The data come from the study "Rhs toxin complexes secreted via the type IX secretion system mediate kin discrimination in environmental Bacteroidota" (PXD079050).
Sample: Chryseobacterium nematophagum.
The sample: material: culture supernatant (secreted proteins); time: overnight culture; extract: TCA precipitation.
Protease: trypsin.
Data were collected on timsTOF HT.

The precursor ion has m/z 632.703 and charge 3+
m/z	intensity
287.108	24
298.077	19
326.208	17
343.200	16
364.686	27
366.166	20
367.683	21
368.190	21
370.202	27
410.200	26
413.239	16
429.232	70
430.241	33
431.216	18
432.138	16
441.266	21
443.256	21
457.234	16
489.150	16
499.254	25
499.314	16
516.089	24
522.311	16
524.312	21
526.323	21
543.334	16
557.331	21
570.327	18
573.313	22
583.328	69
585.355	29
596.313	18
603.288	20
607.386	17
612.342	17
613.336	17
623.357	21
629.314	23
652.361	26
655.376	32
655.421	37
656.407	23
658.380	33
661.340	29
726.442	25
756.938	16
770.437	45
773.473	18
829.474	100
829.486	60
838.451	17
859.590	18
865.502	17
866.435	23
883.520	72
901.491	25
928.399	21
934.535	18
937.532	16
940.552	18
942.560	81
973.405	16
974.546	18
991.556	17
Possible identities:
  SIEVLLDLALGNDIVIAK [good]
PTMs: none | Theoretical neutral mass: 1895.0979 Da | Intensity explained: 27% | Precursor neutral mass: 1895.087 Da
Peak assignments: 413.239 is int LDLA, 429.232 is b(4), 441.266 is int VLLD, 524.312 is b(5)-H2O, 612.342 is y(12)-H2O(2+), 770.437 is b(7), 829.474 is y(8), 865.502 is b(8)-H2O, 883.520 is b(8), 942.560 is y(9)